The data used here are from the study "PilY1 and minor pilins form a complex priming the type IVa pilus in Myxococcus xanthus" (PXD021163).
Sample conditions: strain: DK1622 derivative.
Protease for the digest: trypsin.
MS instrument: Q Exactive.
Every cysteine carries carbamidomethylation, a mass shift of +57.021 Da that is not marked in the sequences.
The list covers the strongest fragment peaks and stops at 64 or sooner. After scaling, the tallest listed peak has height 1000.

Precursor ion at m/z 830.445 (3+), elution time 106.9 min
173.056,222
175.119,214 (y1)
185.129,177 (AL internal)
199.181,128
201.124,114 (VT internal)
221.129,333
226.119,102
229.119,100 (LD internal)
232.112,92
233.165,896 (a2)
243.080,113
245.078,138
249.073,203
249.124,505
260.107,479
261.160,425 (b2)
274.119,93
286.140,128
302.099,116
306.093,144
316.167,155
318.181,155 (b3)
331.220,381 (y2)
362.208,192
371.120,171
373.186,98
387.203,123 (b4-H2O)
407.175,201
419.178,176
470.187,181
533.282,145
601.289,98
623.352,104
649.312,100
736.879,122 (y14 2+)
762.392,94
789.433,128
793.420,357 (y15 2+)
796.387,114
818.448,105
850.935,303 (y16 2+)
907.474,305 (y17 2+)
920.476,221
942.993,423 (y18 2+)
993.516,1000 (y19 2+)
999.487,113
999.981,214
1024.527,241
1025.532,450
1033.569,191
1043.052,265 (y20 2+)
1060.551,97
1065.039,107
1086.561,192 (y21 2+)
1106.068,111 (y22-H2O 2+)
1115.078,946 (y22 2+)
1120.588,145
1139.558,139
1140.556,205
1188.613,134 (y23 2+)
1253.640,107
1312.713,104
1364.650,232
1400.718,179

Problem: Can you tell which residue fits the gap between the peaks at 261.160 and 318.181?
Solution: The gap equals 57.021 and corresponds to glycine (G), which has a residue mass of 57.021.

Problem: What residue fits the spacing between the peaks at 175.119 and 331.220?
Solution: Taking the difference yields 156.101, in agreement with arginine (R), residue mass 156.101.

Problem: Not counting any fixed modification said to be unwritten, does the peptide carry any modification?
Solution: No, there is none to report.

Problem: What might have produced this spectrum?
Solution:
1. LFGSVTALDIAEAVAAEGQSIDRR, 90%

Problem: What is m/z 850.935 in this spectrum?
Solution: The signal at m/z 850.935 corresponds to y16 2+, namely the last 16 residues (DIAEAVAAEGQSIDRR), charge 2+.

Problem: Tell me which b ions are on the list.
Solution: b2 and b3.

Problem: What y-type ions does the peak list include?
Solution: y1, y2, y14, y15, y16, y17, y18, y19, y20, y21, y22 and y23.